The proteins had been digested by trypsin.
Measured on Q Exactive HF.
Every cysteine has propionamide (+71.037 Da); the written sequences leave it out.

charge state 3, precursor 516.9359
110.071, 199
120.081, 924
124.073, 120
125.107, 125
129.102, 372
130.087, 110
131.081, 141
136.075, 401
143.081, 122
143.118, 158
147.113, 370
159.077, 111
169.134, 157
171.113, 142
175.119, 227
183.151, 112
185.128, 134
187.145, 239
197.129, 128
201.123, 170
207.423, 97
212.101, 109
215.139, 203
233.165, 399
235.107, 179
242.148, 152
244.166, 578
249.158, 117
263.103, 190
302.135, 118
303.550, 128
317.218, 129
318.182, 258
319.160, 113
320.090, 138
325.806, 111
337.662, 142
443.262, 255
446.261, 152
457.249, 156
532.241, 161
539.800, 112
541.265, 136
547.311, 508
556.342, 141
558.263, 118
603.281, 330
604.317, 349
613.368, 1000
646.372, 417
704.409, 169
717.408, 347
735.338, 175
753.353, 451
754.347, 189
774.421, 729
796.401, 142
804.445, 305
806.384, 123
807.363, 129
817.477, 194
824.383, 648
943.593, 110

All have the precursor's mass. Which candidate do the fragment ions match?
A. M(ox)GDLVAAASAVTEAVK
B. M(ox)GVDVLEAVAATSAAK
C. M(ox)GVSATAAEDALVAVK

Choose A, M(ox)GDLVAAASAVTEAVK. Count of matched b and y ions: 10 for A, 1 for B and 2 for C.

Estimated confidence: high
Ions assigned: y(5) (547.311); y(6) (646.372); y(1)-H2O (129.102); y(1) (147.113); y(7) (717.408); b(6) (603.281); y(8) (804.445); b(5) (532.241); y(4) (446.261); b(3) (320.090); y(3) (317.218); y(1)-NH3 (130.087)
Probable co-eluting peptide: HPELFEALGIAQPK (3+), giving y(2) (244.166); y(4) (443.262); y(5) (556.342); y(6) (613.368); b(6) (753.353)